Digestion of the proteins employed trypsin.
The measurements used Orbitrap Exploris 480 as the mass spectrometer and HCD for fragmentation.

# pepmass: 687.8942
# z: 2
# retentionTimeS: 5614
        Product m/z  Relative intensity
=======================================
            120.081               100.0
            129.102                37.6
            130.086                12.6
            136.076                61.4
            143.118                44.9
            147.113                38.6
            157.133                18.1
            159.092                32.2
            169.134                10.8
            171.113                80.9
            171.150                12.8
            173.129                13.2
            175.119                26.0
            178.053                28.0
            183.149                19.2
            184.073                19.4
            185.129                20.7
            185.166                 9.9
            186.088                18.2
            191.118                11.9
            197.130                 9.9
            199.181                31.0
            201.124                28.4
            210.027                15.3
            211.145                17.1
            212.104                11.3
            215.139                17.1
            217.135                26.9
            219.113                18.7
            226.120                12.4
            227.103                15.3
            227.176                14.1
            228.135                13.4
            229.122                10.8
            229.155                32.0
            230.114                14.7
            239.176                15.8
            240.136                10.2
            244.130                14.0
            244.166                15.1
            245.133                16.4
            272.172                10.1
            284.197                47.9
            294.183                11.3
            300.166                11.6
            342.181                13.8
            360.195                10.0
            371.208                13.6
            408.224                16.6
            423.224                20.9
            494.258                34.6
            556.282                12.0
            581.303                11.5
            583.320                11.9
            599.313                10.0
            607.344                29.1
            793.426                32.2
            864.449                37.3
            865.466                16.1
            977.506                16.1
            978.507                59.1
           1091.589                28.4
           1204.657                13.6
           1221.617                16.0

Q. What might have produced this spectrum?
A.
  VALLNAWLAFEK	0.99

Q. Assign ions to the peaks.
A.
147.113  y1
423.224  y3
494.258  y4
607.344  y5
793.426  y6
978.507  y8
1091.589  y9
171.113  b2
284.197  b3
129.102  y1-H2O
130.086  y1-NH3
143.118  a2
157.133  int. AL-CO
185.129  int. AL
186.088  int. NA
191.118  int. AF-CO
199.181  int. LL-CO
219.113  int. AF
227.176  int. LL
228.135  int. LN
371.208  int. AWL
120.081  imm F
159.092  imm W